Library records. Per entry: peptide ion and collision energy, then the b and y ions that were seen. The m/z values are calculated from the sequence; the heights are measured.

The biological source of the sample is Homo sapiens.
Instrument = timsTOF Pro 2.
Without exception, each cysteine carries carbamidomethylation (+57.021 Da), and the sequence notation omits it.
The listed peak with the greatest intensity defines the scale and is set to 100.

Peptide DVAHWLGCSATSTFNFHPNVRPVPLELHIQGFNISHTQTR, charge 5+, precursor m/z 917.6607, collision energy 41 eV
321.670, 58 [y5^2]
365.186, 88 [y6^2]
423.199, 74 [b4]
505.273, 13 [y4]
513.727, 51 [b9^2]
552.283, 38 [y9^2]
609.278, 100 [b5]
642.332, 39 [y5]
644.823, 83 [y11^2]
701.365, 90 [y12^2]
722.362, 71 [b6]
729.364, 67 [y6]
779.383, 57 [b7]
826.437, 60 [y14^2]
842.448, 37 [y7]
890.958, 58 [y15^2]
897.899, 37 [b16^2]
1026.446, 30 [b9]
1097.483, 50 [b10]
1160.581, 73 [y10]
1199.561, 12 [b21^2]
1288.639, 27 [y11]
1327.220, 14 [y23^2]
1386.611, 25 [b13]
1401.723, 58 [y12]
1402.690, 30 [b25^2]

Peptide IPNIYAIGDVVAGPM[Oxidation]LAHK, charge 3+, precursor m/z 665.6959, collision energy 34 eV
325.187, 41 [b3]
355.209, 76 [y3]
420.723, 79 [y8^2]
672.372, 15 [b6]
712.381, 100 [y6]
769.403, 66 [y7]
939.508, 68 [y9]
957.504, 34 [b9]
1056.572, 14 [b10]

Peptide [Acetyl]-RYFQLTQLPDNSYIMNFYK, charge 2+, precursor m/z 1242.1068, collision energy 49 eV
509.251, 95 [b3]
979.500, 17 [b7]
1065.507, 21 [y8]
1391.630, 17 [y11]
1504.714, 100 [y12]

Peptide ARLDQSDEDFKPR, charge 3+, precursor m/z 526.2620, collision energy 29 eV
272.172, 100 [y2]
274.171, 32 [y4^2]
396.206, 38 [y6^2]
400.267, 37 [y3]
456.257, 48 [b4]
458.212, 48 [b8^2]
497.235, 63 [y8^2]
515.725, 11 [b9^2]
547.335, 36 [y4]
584.315, 29 [b5]
618.778, 39 [y10^2]
662.362, 65 [y5]
671.347, 55 [b6]
786.374, 33 [b7]
791.405, 86 [y6]

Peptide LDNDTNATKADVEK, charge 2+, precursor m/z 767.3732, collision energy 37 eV
276.155, 100 [y2]
343.161, 35 [b3]
375.224, 12 [y3]
458.188, 53 [b4]
490.251, 48 [y4]
559.236, 47 [b5]
561.288, 25 [y5]
689.383, 12 [y6]
744.316, 25 [b7]
790.430, 59 [y7]
861.468, 11 [y8]
975.511, 24 [y9]
1076.558, 47 [y10]
1159.523, 59 [b11]

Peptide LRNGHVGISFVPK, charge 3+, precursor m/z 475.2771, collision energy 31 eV
244.166, 13 [y2]
289.662, 23 [b5^2]
339.196, 10 [b6^2]
343.234, 15 [y3]
367.706, 31 [b7^2]
384.235, 3 [b3]
424.248, 14 [b8^2]
441.257, 24 [b4]
467.764, 22 [b9^2]
577.334, 3 [y5]
578.316, 100 [b5]
677.384, 10 [b6]
734.406, 7 [b7]
747.440, 11 [y7]